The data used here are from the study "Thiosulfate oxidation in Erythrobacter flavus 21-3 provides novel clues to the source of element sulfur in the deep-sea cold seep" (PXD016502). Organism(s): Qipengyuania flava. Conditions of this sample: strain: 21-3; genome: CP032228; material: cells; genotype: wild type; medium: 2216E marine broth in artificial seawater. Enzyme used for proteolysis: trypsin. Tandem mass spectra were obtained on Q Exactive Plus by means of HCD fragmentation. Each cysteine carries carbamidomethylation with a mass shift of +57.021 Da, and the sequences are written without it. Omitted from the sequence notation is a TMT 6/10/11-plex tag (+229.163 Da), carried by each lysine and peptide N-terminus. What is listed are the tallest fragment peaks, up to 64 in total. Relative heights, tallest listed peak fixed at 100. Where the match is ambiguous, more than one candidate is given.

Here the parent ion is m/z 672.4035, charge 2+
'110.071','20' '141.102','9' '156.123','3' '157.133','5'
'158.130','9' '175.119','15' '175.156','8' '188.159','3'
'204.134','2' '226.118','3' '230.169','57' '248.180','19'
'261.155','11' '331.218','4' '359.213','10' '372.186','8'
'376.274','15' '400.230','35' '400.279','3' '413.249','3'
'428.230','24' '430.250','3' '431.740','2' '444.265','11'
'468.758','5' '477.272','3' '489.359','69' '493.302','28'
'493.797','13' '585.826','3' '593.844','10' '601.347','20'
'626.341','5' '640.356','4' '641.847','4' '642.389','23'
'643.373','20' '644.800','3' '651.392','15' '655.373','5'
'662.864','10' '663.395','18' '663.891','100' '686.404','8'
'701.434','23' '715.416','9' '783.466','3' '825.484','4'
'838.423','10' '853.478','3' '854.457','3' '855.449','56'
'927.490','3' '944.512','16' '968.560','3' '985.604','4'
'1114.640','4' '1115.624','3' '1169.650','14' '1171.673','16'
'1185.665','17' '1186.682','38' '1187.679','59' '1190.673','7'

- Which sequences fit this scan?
  EAGRPDIK
Assignment confidence: highly likely

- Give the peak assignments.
  precursor-17(2+) = 663.891, y2 = 489.359, whole tag = 230.169, b6 = 855.449, y7(2+) = 493.302, b6(2+) = 428.230, y4 = 701.434, b4 = 643.373, precursor-18(2+) = 663.395, y1 = 376.274, b1 = 359.213, b6-17 = 838.423, b4-17 = 626.341, a1 = 331.218, y7 = 985.604, b2 = 430.250, y7-17 = 968.560

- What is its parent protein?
  Methylmalonyl-CoA mutase (mcmA, A0A3T1CID8), residues 655 to 662; number of other genes with the same peptide: 1.

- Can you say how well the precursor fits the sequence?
  The calculated value is m/z 672.4060, and the resulting error is -3.7 ppm.

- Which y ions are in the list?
  y1, y2, y4 and y7.